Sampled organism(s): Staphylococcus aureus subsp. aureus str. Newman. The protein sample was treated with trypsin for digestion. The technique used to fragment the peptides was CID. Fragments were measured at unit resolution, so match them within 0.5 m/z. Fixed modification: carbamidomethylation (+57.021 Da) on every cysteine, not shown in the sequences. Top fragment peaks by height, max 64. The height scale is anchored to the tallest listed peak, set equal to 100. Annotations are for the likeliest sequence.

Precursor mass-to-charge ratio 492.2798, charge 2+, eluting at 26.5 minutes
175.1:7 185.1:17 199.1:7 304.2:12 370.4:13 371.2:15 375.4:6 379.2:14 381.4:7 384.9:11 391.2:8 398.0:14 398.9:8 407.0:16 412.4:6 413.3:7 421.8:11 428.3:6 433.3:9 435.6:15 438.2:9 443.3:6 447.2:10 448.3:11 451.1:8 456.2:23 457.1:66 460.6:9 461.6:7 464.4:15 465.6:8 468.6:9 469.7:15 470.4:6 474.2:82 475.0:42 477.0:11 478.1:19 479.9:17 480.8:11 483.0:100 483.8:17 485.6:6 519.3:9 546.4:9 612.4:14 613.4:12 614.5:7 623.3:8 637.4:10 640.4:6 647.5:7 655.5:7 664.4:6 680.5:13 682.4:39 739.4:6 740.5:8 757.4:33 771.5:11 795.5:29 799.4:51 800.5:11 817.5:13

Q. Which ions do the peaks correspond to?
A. 185.1 [y1], 371.2 [y3], 447.2 [b4], 483.0 [p-18^2], 799.4 [b7], 800.5 [b7 iso1]

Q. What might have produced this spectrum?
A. {"GIIYR[Label:13C(6)15N(4)]GER[Label:13C(6)15N(4)]": "90%"}

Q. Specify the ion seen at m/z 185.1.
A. m/z 185.1 is identified as y1, representing the last residue (R), charge 1+.